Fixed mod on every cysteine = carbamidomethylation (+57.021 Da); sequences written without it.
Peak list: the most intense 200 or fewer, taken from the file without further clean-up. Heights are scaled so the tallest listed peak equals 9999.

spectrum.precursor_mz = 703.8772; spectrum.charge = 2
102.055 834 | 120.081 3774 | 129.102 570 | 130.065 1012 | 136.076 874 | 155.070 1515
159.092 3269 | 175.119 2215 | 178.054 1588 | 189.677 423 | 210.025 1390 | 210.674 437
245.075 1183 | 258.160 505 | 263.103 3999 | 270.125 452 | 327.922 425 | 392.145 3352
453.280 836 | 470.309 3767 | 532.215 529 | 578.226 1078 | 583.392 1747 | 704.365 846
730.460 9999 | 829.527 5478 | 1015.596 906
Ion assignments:
m/z 175.119: y1 +R
m/z 470.309: y4 +PVV
m/z 583.392: y5 +L
m/z 730.460: y6 +F
m/z 829.527: y7 +V
m/z 263.103: b2 +FD
m/z 392.145: b3 +E
m/z 578.226: b4 +W
m/z 453.280: y4-NH3
m/z 245.075: internal-DE
m/z 102.055: imm. E
m/z 120.081: imm. F
m/z 159.092: imm. W
Peptide call: FDEWVFLPVVR
P(correct): 99%
PTMs: none; Formula: C70H99N15O16; Precursor error: +0.3 ppm; Intensity explained: 78%; Bonds covered: 7 of 10; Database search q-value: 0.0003; Precursor neutral mass: 1405.740 Da; Order taken from the database: F1-D2, P8-V10

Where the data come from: Enzyme: trypsin. The mass spectrometer was Orbitrap Fusion. Fragments with a clear isotope pattern were recalculated as singly charged ions.